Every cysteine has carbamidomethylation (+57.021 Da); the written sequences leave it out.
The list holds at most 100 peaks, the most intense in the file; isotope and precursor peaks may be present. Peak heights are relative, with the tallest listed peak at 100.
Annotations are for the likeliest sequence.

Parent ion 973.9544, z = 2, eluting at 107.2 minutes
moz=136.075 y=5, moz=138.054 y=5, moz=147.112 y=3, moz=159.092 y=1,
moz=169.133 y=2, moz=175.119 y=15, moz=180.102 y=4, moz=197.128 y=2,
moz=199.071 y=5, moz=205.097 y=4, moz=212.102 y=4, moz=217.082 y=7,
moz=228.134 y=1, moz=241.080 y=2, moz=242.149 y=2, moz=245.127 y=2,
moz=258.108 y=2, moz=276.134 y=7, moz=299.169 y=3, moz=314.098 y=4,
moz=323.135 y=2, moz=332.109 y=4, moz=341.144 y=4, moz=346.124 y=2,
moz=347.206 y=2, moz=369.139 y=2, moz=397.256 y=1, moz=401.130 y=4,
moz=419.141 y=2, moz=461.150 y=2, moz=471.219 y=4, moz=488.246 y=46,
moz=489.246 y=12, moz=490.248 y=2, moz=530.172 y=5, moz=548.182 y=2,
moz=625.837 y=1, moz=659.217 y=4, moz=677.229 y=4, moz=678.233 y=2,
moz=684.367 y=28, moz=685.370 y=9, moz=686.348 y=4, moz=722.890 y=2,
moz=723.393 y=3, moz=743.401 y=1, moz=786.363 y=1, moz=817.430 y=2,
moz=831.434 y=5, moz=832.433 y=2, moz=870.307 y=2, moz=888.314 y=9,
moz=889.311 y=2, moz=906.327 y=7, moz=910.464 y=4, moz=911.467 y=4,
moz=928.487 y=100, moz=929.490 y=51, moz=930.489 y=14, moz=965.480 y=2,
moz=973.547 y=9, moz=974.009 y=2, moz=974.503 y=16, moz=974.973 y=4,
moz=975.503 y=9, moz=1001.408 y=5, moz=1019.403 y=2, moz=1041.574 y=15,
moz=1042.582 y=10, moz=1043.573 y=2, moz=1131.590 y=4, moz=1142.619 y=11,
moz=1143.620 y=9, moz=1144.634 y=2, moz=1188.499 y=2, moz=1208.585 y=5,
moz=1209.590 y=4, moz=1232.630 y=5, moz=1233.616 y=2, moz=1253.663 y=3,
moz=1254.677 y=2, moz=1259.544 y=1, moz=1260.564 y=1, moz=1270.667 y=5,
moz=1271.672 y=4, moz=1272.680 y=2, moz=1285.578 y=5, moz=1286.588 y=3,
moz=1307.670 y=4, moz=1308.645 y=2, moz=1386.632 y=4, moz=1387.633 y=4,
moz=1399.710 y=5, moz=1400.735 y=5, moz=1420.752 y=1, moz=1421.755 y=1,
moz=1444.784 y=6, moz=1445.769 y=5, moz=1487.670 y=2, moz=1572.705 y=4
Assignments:
175.119	y1
488.246	y4
684.367	y6
831.434	y7
928.487	y8
1041.574	y9
1142.619	y10
1270.667	y11
1399.710	y12
217.082	b2
332.109	b3
419.141	b4
548.182	b5
677.229	b6
906.327	b8
471.219	y4-NH3
911.467	y8-NH3
199.071	b2-H2O
314.098	b3-H2O
401.130	b4-H2O
530.172	b5-H2O
659.217	b6-H2O
888.314	b8-H2O
1001.408	b9-H2O
169.133	internal PV-CO
197.128	internal PV
245.127	internal PF
258.108	internal EQ
346.124	internal SEE
461.150	internal DSEE
489.246	y4 isotope
490.248	y4 2nd isotope
678.233	b6 isotope
685.370	y6 isotope
832.433	y7 isotope
889.311	b8-H2O isotope
929.490	y8 isotope
930.489	y8 2nd isotope
1042.582	y9 isotope
1143.620	y10 isotope
1271.672	y11 isotope
1272.680	y11 2nd isotope
Best candidate: DTDSEEQTLPFPVPSER
P(correct): 0.99
Mods: none
Chemical formula: C83H127N21O33
Theoretical neutral mass: 1945.8905 Da
Precursor mass error: +1.9 ppm
Bonds covered: 12 of 16
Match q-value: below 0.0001
Protein's organism: Mus musculus
Order not shown by the fragments: D1-T2, P12-V13, P14-E16

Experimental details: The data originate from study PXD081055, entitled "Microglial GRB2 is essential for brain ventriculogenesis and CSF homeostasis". The sample material stems from Mus musculus. The sample: material: whole brain; genotype: microglia-specific Grb2 knockout (Cx3cr1-Cre Grb2 fl/fl); health: hydrocephalus. The enzyme used for digestion was trypsin. The mass spectrometer used was Q Exactive Plus, with HCD as the fragmentation method.